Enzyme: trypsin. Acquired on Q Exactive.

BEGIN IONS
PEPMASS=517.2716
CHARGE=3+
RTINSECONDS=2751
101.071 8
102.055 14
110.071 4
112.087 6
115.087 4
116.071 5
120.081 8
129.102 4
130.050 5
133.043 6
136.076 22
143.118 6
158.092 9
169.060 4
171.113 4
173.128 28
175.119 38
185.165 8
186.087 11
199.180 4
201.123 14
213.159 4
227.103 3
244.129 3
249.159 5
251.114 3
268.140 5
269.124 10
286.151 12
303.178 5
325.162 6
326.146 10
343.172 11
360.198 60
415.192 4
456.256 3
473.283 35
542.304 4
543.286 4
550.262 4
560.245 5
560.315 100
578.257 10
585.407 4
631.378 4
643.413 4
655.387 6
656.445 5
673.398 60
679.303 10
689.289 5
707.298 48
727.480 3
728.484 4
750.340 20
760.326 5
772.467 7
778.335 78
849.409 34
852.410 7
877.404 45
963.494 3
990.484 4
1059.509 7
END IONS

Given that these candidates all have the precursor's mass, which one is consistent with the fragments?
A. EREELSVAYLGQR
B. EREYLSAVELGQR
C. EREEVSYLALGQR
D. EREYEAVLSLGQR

D, namely EREYEAVLSLGQR. For the b and y ions, the match counts are 6 for A, 8 for B, 6 for C and 14 for D.

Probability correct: 99%
Interpreted peaks:
ion	m/z
imm. Q	101.071
a1	102.055
imm. R-NH3	112.087
imm. Y	136.076
int(AV-CO)	143.118
y1-NH3	158.092
int(AV)	171.113
int(LS-CO)	173.128
y1	175.119
int(VL-CO)	185.165
int(GQ)	186.087
int(LS)	201.123
int(VL)	213.159
b2-H2O	268.140
b2-NH3	269.124
b2	286.151
y2	303.178
y3-NH3	343.172
y3	360.198
b3	415.192
y4-NH3	456.256
y4	473.283
y5-H2O	542.304
y5-NH3	543.286
a4	550.262
b4-H2O	560.245
y5	560.315
b4	578.257
y6-H2O	655.387
y6	673.398
a5	679.303
b5-H2O	689.289
b5	707.298
a6	750.340
b6-H2O	760.326
y7	772.467
b6	778.335
a7	849.409
b7	877.404
b8	990.484
b9-H2O	1059.509